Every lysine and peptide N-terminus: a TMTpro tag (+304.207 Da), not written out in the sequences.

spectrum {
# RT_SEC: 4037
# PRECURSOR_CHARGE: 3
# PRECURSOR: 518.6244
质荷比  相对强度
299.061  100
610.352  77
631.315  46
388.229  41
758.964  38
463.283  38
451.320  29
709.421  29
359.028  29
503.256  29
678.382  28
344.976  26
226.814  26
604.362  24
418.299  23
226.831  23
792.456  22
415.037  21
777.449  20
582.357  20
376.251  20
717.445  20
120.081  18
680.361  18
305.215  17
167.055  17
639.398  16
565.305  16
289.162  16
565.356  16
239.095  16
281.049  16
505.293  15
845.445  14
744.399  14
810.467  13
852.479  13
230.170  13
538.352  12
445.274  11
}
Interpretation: ASFVTLQDVGGR
Posterior probability: 99%
Modified residues: only the fixed ones
Monoisotopic mass: 1552.8534 Da
Intensity explained: 43%
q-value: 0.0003
Precursor neutral mass: 1552.851 Da
Residues the ladder does not order: G10-R12
Peak labels: {"b3": 610.352, "y6": 631.315, "y4": 388.229, "b2": 463.283, "b4": 709.421, "y5": 503.256, "b5-H2O": 792.456, "a3": 582.357, "b1": 376.251, "imm. F": 120.081, "intact tag": 305.215, "y3": 289.162, "y8": 845.445, "y7": 744.399, "b5": 810.467, "b2-H2O": 445.274}

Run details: Digested with trypsin. Mass spectrometer: Orbitrap Fusion Lumos.